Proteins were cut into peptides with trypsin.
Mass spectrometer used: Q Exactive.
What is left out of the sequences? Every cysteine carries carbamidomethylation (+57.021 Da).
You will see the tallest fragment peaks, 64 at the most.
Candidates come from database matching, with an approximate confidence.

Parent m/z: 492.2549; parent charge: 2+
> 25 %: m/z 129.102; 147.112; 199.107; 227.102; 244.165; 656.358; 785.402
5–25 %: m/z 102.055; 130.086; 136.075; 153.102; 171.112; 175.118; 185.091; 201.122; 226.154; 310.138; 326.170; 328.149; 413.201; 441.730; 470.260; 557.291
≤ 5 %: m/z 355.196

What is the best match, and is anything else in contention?
TPEVSPEPK
Confidence: firm, 99%

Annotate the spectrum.
mz,ion
102.055,imm E
129.102,y1-H2O
130.086,y1-NH3
147.112,y1
171.112,a2
185.091,int(SP)
199.107,b2
226.154,y2-H2O
227.102,int(PE)
244.165,y2
310.138,b3-H2O
326.170,int(PEV)
328.149,b3
355.196,y3-H2O
413.201,int(PEVS)
441.730,y8^2
470.260,y4
557.291,y5
656.358,y6
785.402,y7

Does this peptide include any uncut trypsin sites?
No, none.

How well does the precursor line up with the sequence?
Error in ppm: -1.9 (calculated m/z 492.2558).

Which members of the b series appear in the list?
b2 and b3.

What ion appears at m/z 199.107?
The ion b2 gives the peak at m/z 199.107; it corresponds to the first 2 residues (TP), charge 1+.